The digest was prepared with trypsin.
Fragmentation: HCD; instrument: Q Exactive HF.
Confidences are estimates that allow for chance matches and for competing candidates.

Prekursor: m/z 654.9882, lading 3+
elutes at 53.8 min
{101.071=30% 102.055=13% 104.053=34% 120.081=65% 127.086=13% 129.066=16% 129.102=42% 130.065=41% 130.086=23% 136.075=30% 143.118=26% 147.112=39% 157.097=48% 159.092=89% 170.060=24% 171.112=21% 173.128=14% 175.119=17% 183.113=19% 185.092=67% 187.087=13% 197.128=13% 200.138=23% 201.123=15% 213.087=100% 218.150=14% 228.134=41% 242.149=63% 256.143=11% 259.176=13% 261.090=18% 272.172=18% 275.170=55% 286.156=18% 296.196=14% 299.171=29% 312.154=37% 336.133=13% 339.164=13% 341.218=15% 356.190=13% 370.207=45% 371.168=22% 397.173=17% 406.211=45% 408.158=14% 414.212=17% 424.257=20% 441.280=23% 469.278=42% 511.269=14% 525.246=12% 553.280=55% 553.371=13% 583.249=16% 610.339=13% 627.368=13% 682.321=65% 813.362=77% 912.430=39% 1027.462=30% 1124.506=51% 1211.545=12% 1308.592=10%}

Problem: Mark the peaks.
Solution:
147.112 → y(1) +K
218.150 → y(2) +A
275.170 → y(3) +G
406.211 → y(4) +M
553.280 → y(5) +F
682.321 → y(6) +E
813.362 → y(7) +M
912.430 → y(8) +V
1027.462 → y(9) +D
1124.506 → y(10) +P
1211.545 → y(11) +S
1308.592 → y(12) +P
129.066 → b(2) +AG
242.149 → b(3) +I
370.207 → b(4) +Q
469.278 → b(5) +V
129.102 → y(1)-H2O
130.086 → y(1)-NH3
200.138 → y(2)-H2O
201.123 → y(2)-NH3
101.071 → a(2)
441.280 → a(5)
143.118 → int. GI-CO
157.097 → int. PS-CO
171.112 → int. GI
185.092 → int. PS
213.087 → int. PD
228.134 → int. QV
261.090 → int. ME
286.156 → int. VW
299.171 → int. GIQ
312.154 → int. PDV
341.218 → int. IQV
371.168 → int. WPS
397.173 → int. PSPD
408.158 → int. MEF
414.212 → int. QVW
511.269 → int. QVWP
102.055 → imm. E
104.053 → imm. M
120.081 → imm. F
159.092 → imm. W

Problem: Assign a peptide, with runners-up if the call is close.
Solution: AGIQVWPSPDVMEFMGAK
Confidence: 99%

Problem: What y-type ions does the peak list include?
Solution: y1, y2, y3, y4, y5, y6, y7, y8, y9, y10, y11 and y12.